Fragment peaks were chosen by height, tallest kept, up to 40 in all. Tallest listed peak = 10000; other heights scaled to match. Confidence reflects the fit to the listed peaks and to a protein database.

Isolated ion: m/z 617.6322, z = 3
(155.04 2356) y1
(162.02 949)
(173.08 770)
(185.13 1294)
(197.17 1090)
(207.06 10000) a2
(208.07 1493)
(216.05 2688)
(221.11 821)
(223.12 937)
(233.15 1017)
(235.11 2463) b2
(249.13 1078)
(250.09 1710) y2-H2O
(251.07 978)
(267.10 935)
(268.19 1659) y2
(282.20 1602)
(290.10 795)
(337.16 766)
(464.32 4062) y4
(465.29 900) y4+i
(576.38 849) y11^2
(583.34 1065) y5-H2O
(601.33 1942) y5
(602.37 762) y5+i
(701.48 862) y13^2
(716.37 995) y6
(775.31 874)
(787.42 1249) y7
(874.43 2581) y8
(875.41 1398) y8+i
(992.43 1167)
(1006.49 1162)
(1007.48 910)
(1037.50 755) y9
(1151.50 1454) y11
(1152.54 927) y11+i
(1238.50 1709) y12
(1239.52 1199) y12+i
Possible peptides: {"SFTNYSGGYSADHPVIK(+8.01)": "99%"}
Molecular formula: C77[13C]6H119N19[15N]2O27 | Theoretical neutral mass: 1849.8726 Da | Matched intensity: 66% | Protein match: Ubiquitin-protein ligase E3C (UBE3C, Q15386) | Protein's organism: Homo sapiens | Measured neutral mass: 1849.875 Da | Residues whose order the peaks leave open: S1-F2, T3-N4, P14-V15

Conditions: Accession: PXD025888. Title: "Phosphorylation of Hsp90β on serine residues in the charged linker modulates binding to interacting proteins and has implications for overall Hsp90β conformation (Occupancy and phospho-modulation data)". Derived from Homo sapiens. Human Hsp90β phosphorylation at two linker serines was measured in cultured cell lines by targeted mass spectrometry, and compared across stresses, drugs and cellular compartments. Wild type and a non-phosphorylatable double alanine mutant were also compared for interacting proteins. Measurements were performed with Orbitrap Fusion as the instrument. Fragment masses are of low resolution, good to about 0.5 m/z.